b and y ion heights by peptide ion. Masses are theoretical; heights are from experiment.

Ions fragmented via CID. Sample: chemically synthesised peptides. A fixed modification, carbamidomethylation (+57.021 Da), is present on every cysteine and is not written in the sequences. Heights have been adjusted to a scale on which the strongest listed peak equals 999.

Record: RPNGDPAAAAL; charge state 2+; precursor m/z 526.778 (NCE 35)
<pre>
203.14/50 [y2]
274.18/10 [y3]
390.19/20 [b8^2]
425.71/360 [b9^2]
461.23/999 [b10^2]
513.30/20 [y6]
540.25/20 [b5]
708.34/20 [b7]
779.38/50 [b8]
850.42/110 [b9]
921.45/20 [b10]
</pre>

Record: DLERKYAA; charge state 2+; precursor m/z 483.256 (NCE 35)
<pre>
161.09/50 [y2]
229.12/110 [b2]
304.68/90 [y5^2]
324.16/50 [y3]
358.16/40 [b3]
369.20/110 [y6^2]
403.21/360 [b6^2]
425.74/999 [y7^2]
438.73/599 [b7^2]
452.25/40 [y4]
514.26/40 [b4]
608.35/170 [y5]
642.36/250 [b5]
737.39/130 [y6]
805.42/90 [b6]
</pre>

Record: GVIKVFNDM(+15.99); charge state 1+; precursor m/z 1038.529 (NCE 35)
<pre>
395.12/40 [y3]
398.28/120 [b4]
497.34/749 [b5]
542.19/70 [y4]
641.26/170 [y5]
644.41/579 [b6]
758.46/290 [b7]
769.35/350 [y6]
873.48/999 [b8]
882.44/250 [y7]
</pre>

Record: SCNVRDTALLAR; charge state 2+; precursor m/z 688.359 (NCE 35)
<pre>
246.16/50 [y2]
248.07/110 [b2]
359.24/90 [y3]
362.11/60 [b3]
452.70/20 [b8^2]
458.27/30 [y8^2]
461.18/60 [b4]
472.32/90 [y4]
507.81/100 [y9^2]
509.24/60 [b9^2]
543.36/140 [y5]
564.83/120 [y10^2]
565.78/50 [b10^2]
601.30/30 [b11^2]
617.28/130 [b5]
644.41/999 [y6]
732.31/689 [b6]
759.44/380 [y7]
833.36/40 [b7]
904.39/180 [b8]
1017.48/380 [b9]
1130.56/270 [b10]
1201.60/400 [b11]
</pre>

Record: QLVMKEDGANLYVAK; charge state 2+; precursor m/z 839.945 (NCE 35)
<pre>
317.22/111 [y3]
341.22/444 [b3]
472.26/111 [b4]
480.28/444 [y4]
593.37/111 [y5]
604.32/222 [y11^2]
669.84/444 [y12^2]
681.84/222 [b12^2]
707.41/333 [y6]
719.37/999 [y13^2]
729.40/222 [b6]
731.37/222 [b13^2]
766.89/222 [b14^2]
775.92/444 [y14^2]
778.45/111 [y7]
950.49/666 [y9]
1079.54/999 [y10]
1199.61/111 [b11]
1207.63/555 [y11]
1338.67/555 [y12]
1437.74/555 [y13]
1461.74/222 [b13]
</pre>

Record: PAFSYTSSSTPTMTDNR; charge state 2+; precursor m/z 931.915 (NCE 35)
<pre>
289.16/90 [y2]
316.17/30 [b3]
403.20/40 [b4]
404.19/40 [y3]
505.24/120 [y4]
555.25/10 [y10^2]
566.26/50 [b5]
636.28/60 [y5]
649.29/90 [y12^2]
667.31/80 [b6]
737.32/60 [y6]
754.34/50 [b7]
834.38/999 [y7]
841.37/60 [b8]
847.87/40 [y15^2]
883.39/10 [y16^2]
1022.46/300 [y9]
1029.45/90 [b10]
1109.49/290 [y10]
1196.52/330 [y11]
1227.55/20 [b12]
1297.57/360 [y12]
1358.59/50 [b13]
1459.64/20 [b14]
1460.63/110 [y13]
1547.66/70 [y14]
1574.67/60 [b15]
</pre>

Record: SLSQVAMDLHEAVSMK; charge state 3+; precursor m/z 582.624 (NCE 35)
<pre>
201.12/40 [b2]
457.74/70 [y8^2]
515.28/50 [b5]
616.29/130 [y11^2]
665.83/140 [y12^2]
729.86/80 [y13^2]
773.37/999 [y14^2]
</pre>

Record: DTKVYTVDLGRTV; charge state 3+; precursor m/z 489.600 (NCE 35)
<pre>
217.08/20 [b2]
273.17/130 [y5^2]
330.69/320 [y6^2]
345.18/60 [b3]
354.68/20 [b6^2]
375.24/40 [y3]
380.22/60 [y7^2]
404.22/210 [b7^2]
430.75/70 [y8^2]
432.26/999 [y4]
444.25/40 [b4]
461.73/280 [b8^2]
518.27/370 [b9^2]
545.34/180 [y5]
546.78/70 [b10^2]
607.31/40 [b5]
624.83/50 [b11^2]
625.86/60 [y11^2]
660.37/519 [y6]
675.36/60 [b12^2]
676.38/60 [y12^2]
708.36/160 [b6]
807.42/190 [b7]
922.45/220 [b8]
</pre>

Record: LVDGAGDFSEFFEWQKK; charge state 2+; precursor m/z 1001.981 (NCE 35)
<pre>
385.21/30 [b4]
403.27/30 [y3]
456.25/20 [b5]
513.27/10 [b6]
589.35/170 [y4]
614.80/10 [y9^2]
628.29/70 [b7]
688.34/260 [y10^2]
718.39/150 [y5]
745.85/20 [y11^2]
774.36/140 [y12^2]
775.36/50 [b8]
809.88/90 [y13^2]
838.39/999 [y14^2]
862.39/20 [b9]
865.46/190 [y6]
895.90/639 [y15^2]
928.93/30 [b16^2]
945.44/80 [y16^2]
991.44/40 [b10]
1012.53/190 [y7]
1138.51/50 [b11]
1141.57/160 [y8]
1228.60/320 [y9]
1285.57/40 [b12]
1375.67/460 [y10]
1414.62/80 [b13]
1490.70/80 [y11]
1547.72/290 [y12]
1600.70/50 [b14]
1618.75/30 [y13]
1675.78/40 [y14]
1728.75/60 [b15]
1790.80/70 [y15]
1856.85/20 [b16]
</pre>

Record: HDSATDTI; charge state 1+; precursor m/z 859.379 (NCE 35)
<pre>
253.09/100 [b2]
340.13/70 [b3]
348.18/10 [y3]
411.16/140 [b4]
449.22/30 [y4]
512.21/140 [b5]
520.26/20 [y5]
607.29/100 [y6]
627.24/999 [b6]
722.32/20 [y7]
728.28/549 [b7]
</pre>

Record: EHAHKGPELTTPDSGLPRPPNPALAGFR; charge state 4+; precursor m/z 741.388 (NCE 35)
<pre>
267.11/10 [b2]
366.21/10 [y7^2]
471.76/20 [y9^2]
500.25/10 [b9^2]
550.78/20 [b10^2]
587.98/250 [y17^3]
601.30/160 [b11^2]
603.30/10 [b5]
621.67/90 [y18^3]
634.37/10 [y6]
641.99/10 [b18^3]
646.86/280 [y12^2]
649.83/10 [b12^2]
693.04/20 [y20^3]
703.41/30 [y13^2]
707.34/30 [b13^2]
731.92/110 [y14^2]
775.43/220 [y15^2]
777.06/10 [b22^3]
779.37/10 [b15^2]
830.12/40 [y24^3]
832.95/90 [y16^2]
835.91/40 [b16^2]
875.80/100 [y25^3]
881.47/999 [y17^2]
899.48/160 [y26^3]
932.00/120 [y18^2]
945.17/30 [y27^3]
982.52/70 [y19^2]
999.50/10 [b9]
1039.06/10 [y20^2]
1039.57/30 [y10]
1165.09/20 [b22^2]
1201.60/30 [b11]
</pre>

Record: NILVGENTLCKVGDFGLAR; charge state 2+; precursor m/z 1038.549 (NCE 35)
<pre>
341.22/87 [b3]
359.24/25 [y3]
416.26/75 [y4]
440.29/50 [b4]
481.77/37 [y9^2]
497.31/37 [b5]
561.79/62 [y10^2]
563.33/999 [y5]
618.33/37 [y11^2]
626.35/25 [b6]
668.86/37 [y12^2]
671.36/37 [b12^2]
678.36/50 [y6]
699.87/50 [b13^2]
725.88/62 [y13^2]
735.38/524 [y7]
740.39/112 [b7]
757.39/50 [b14^2]
790.40/62 [y14^2]
818.91/262 [y15^2]
834.45/275 [y8]
841.44/50 [b8]
859.43/112 [b16^2]
868.44/275 [y16^2]
915.97/100 [b17^2]
924.99/425 [y17^2]
951.49/75 [b18^2]
954.53/137 [b9]
962.54/237 [y9]
981.53/100 [y18^2]
1114.56/175 [b10]
1122.57/462 [y10]
1235.66/137 [y11]
1242.65/87 [b11]
1336.70/250 [y12]
1341.72/362 [b12]
1398.74/50 [b13]
1450.75/237 [y13]
1513.77/649 [b14]
1579.79/87 [y14]
1636.81/400 [y15]
1660.84/25 [b15]
1717.86/37 [b16]
1735.88/87 [y16]
1830.94/37 [b17]
1848.96/50 [y17]
1901.98/37 [b18]
</pre>